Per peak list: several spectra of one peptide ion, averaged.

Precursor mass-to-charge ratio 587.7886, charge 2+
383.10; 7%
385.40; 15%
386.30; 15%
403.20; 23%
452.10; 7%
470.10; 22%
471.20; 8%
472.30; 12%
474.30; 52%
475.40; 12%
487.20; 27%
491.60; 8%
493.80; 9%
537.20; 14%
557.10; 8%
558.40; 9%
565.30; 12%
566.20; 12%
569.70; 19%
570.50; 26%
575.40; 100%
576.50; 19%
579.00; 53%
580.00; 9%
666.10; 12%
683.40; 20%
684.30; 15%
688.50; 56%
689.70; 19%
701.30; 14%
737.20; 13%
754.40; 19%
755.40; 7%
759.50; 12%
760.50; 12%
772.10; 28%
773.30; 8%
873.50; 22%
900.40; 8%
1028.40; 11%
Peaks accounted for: y(3)+ at 403.20 | b(5)-NH3+ at 470.10 | b(5)-NH3+ M+1 at 471.20 | y(4)+ at 474.30 | y(4)+ M+1 at 475.40 | b(5)+ at 487.20 | y(5)+ at 575.40 | y(5)+ M+1 at 576.50 | precursor-H2O++ at 579.00 | b(7)-H2O+ at 683.40 | y(6)+ at 688.50 | b(7)+ at 701.30 | b(8)-H2O+ at 754.40 | y(7)+ at 759.50 | y(8)+ at 873.50 | b(9)+ at 900.40 | b(10)+ at 1028.40
Best match: GDENALTAQQK
How sure: 99%
Modified residues: none | Formula: C47H79N15O20 | Monoisotopic mass: 1173.5626 Da | Intensity explained: 62% | Backbone bonds with an ion: 8 of 10 | Protein's organism: Escherichia coli | Order taken from the database: G1-E3

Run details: The sample is from Escherichia coli. Fragmentation used: CID. Fragments were measured at unit resolution, so match them within 0.5 m/z.